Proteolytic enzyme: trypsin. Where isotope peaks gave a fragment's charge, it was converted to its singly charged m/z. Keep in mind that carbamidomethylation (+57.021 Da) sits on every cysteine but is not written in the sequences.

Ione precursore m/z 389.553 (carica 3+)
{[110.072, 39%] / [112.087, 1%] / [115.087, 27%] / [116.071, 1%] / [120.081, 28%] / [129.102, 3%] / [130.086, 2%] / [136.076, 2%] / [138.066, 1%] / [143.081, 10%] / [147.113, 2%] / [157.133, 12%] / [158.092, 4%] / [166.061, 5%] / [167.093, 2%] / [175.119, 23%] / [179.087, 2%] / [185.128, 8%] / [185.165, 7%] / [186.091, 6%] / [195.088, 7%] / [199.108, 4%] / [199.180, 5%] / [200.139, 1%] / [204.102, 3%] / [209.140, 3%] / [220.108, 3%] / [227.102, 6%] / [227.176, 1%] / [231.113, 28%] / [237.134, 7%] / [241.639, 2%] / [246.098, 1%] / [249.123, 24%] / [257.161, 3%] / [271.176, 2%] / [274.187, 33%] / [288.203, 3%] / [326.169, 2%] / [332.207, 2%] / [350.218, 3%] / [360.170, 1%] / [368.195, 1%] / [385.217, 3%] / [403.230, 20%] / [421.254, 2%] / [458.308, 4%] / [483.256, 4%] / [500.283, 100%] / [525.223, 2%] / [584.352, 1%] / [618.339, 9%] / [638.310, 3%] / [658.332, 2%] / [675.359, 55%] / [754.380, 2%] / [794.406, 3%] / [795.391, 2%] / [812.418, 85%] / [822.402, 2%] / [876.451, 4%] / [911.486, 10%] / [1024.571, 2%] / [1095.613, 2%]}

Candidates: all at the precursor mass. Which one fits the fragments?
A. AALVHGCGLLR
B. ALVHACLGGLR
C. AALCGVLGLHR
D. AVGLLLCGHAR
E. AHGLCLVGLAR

Result: A, AALVHGCGLLR.

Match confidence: 99%
Peaks accounted for: 812.42 (y7), 675.36 (y6), 110.07 (H immonium), 115.09 (a2), 175.12 (y1), 157.13 (internal AL-CO), 143.08 (b2), 911.49 (y8), 618.34 (y5), 185.13 (internal AL), 237.13 (internal VH), 195.09 (internal HG), 199.18 (internal LL-CO), 458.31 (y4), 158.09 (y1-NH3), 350.22 (internal LVH), 209.14 (internal VH-CO), 288.20 (y2), 1024.57 (y9), 271.18 (y2-NH3), 658.33 (y6-NH3), 1095.61 (y10), 421.25 (internal ALVH), 795.39 (y7-NH3), 167.09 (internal HG-CO), 112.09 (R-NH3 immonium), 227.18 (internal LL)